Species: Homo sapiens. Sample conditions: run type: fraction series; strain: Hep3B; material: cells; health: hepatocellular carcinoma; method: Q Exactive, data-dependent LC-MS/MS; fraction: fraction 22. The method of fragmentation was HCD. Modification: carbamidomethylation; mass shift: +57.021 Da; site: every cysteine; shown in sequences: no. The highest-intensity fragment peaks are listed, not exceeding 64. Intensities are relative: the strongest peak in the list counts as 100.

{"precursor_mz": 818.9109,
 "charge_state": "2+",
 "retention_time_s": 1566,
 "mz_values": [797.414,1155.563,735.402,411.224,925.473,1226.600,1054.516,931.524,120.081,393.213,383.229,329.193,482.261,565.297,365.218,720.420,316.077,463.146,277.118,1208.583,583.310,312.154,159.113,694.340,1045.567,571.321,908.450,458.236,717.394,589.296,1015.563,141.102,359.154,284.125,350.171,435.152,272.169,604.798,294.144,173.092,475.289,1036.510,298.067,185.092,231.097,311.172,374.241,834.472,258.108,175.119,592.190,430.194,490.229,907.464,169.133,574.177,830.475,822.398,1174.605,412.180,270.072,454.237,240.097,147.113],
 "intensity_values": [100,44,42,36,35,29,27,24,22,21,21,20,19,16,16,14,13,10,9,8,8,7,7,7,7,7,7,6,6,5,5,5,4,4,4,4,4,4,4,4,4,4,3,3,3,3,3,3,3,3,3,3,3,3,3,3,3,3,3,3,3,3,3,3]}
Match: [Gln->pyro-Glu]-QLSVATEQPELEGPR
Confidence: secure, 99%
Alternatives: nothing close
Elemental formula: C70H113N19O26 | Bond coverage: 11 of 14 | Protein: Nucleolar RNA helicase 2 (DDX21, Q9NR30) | Position in protein: 704-718
Annotation: 173.092: internal-AT, 175.119: y1, 231.097: internal-TE, 240.097: internal-EQ-H2O, 258.108: internal-EQ, 272.169: y2, 284.125: internal-EGP, 294.144: b3-H2O, 312.154: b3, 329.193: y3, 359.154: internal-TEQ, 383.229: a4, 393.213: b4-H2O, 411.224: b4, 430.194: internal-ATEQ, 454.237: y8-H2O 2+, 458.236: y4, 482.261: b5, 565.297: b6-H2O, 571.321: y5, 583.310: b6, 604.798: y11-H2O 2+, 694.340: b7-H2O, 797.414: y7, 822.398: b8-H2O, 907.464: y8-H2O, 908.450: y8-NH3, 925.473: y8, 1036.510: y9-H2O, 1054.516: y9, 1155.563: y10, 1208.583: y11-H2O, 1226.600: y11